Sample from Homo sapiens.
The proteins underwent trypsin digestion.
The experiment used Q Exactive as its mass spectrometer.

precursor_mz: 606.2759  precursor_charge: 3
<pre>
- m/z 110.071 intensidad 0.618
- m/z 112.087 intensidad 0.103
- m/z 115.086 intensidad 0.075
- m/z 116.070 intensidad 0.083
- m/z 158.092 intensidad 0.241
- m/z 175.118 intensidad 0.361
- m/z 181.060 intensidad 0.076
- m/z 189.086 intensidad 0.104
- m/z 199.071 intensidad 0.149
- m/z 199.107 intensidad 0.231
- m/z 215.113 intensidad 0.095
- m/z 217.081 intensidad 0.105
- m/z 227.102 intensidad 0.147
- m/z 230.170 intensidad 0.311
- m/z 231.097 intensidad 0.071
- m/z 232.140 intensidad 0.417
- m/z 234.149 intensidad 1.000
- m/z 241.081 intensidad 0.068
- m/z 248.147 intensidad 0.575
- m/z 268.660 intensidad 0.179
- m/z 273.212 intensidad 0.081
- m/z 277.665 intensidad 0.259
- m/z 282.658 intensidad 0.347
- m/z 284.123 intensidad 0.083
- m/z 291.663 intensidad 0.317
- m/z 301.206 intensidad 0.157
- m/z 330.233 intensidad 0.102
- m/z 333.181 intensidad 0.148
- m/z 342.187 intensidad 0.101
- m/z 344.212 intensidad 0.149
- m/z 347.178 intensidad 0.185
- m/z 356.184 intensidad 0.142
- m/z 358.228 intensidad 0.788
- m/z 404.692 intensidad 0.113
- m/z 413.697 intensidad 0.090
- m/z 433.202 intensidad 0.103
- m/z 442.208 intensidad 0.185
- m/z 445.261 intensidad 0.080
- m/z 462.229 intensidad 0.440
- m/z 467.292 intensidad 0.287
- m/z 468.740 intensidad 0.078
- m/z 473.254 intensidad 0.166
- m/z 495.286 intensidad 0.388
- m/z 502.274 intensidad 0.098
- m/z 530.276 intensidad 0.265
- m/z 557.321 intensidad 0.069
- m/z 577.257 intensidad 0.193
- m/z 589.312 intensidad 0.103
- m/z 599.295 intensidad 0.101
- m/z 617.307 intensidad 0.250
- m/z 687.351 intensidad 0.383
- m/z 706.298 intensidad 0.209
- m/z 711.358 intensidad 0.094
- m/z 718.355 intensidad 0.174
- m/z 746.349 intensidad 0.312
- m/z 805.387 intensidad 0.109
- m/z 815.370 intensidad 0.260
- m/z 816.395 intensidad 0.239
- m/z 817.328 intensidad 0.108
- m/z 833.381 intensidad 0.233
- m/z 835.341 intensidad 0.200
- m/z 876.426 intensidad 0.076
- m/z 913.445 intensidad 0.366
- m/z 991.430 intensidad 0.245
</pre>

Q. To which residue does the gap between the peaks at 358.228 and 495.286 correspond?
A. A difference of 137.058 is observed; it matches histidine (H), residue mass 137.059.

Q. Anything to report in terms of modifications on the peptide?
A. Yes. Mods: a TMT 6/10/11-plex tag on the N-terminus and deamidation on N6.

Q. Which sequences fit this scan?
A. (tmt)-AGHSEN(deam)GVEEDTEGR (confident, 99%)

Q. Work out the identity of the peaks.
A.
- b2, 358.228
- immonium H, 110.071
- b3^2, 248.147
- y4, 462.229
- y2, 232.140
- b3, 495.286
- y1, 175.118
- b4-18^2, 282.658
- b4^2, 291.663
- cleaved tag, 230.170
- a3, 467.292
- y9, 991.430
- y1-17, 158.092
- y6, 706.298
- y7, 835.341
- y5, 577.257
- b7^2, 442.208
- b5-18^2, 347.178
- b1, 301.206
- int SE-18, 199.071
- b5^2, 356.184
- b6-18^2, 404.692
- y7-18, 817.328
- int SE, 217.081
- int SE-28, 189.086
- immonium R-17, 112.087
- b7-18^2, 433.202
- a2, 330.233
- y2-17, 215.113
- b5, 711.358
- b6^2, 413.697
- a1, 273.212
- int TE, 231.097

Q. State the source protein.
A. Opioid growth factor receptor (OGFR, Q9NZT2), residues 493 to 507.

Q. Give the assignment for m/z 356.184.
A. Peak at m/z 356.184, assigned b5^2: the first 5 residues (AGHSE), charge 2+.

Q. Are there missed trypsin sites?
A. Zero.